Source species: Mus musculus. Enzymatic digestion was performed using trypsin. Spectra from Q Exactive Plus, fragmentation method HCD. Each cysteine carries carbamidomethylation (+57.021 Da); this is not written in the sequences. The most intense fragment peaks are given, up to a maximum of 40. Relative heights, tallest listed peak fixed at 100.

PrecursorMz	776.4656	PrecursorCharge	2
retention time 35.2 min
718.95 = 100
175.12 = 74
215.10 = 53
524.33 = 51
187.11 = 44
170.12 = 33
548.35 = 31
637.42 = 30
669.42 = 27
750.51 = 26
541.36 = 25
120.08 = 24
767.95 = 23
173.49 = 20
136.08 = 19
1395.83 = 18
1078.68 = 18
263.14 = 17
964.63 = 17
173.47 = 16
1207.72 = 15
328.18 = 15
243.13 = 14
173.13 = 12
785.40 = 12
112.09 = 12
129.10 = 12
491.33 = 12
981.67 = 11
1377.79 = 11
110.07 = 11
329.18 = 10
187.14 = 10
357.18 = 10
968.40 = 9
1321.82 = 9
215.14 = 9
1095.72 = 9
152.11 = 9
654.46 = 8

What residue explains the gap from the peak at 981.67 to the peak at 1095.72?
Here the gap is 114.05, a match for asparagine (N) with its residue mass of 114.04.

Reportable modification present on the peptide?
Yes. Modification list: hydroxyisobutyrylation on K6.

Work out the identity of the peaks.
112.09 Imm-R-NH3, 175.12 y1, 187.11 a2, 215.10 b2, 215.14 internal LE-CO, 243.13 internal LE, 328.18 b3, 329.18 internal NK(hib), 357.18 internal LEN, 491.33 y7²⁺, 524.33 y4-NH3, 541.36 y4, 548.35 y8²⁺, 637.42 y5-NH3, 669.42 y10²⁺, 718.95 y11²⁺, 750.51 y6-NH3, 767.95 parent-NH3²⁺, 785.40 b6, 964.63 y7-NH3, 981.67 y7, 1078.68 y8-NH3, 1095.72 y8, 1207.72 y9-NH3, 1377.79 b11

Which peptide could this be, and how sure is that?
DVLENK(hib)LLPLRR [90%]

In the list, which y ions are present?
y1, y4, y7, y8, y10 and y11.